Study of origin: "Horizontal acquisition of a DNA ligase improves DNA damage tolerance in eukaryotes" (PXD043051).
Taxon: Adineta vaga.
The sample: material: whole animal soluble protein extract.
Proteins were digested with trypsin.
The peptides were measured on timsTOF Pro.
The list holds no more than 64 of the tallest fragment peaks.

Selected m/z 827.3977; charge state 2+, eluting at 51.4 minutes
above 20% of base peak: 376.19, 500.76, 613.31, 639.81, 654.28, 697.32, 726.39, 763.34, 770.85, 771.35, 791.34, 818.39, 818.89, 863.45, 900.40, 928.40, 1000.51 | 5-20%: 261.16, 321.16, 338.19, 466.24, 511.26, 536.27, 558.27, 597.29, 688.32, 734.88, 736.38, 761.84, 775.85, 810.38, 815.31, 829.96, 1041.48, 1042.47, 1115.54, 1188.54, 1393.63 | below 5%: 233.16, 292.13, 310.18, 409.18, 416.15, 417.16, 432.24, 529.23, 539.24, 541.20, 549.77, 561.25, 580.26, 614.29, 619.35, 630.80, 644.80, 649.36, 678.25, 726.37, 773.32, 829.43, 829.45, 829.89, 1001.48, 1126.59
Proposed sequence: LFDYDHHIFQYR, 99%
Mods: none
Elemental formula: C79H104N20O20
Theoretical neutral mass: 1652.7736 Da
Mass error: +4.4 ppm
Bond coverage: 9 of 11
Order not shown by the fragments: Q10-R12
Explained peaks: 863.45 y6; 726.39 y5; 613.31 y4; 818.89 parent-NH3^2; 818.39 parent-H2O^2; 500.76 y7^2; 697.32 y10^2; 771.35 y11^2 iso1; 791.34 b6; 770.85 y11^2; 1000.51 y7; 639.81 y9^2; 654.28 b5; 763.34 a6; 928.40 b7; 900.40 a7; 376.19 b3; 1115.54 y8; 1041.48 b8; 466.24 y3; 1393.63 y10; 558.27 y8^2; 1188.54 b9; 761.84 y11-H2O^2; 321.16 y2-NH3; 261.16 b2; 630.80 y9-H2O^2; 549.77 y8-NH3^2; 233.16 a2; 773.32 b6-H2O; 416.15 int(YDH); 541.20 int(FDYD)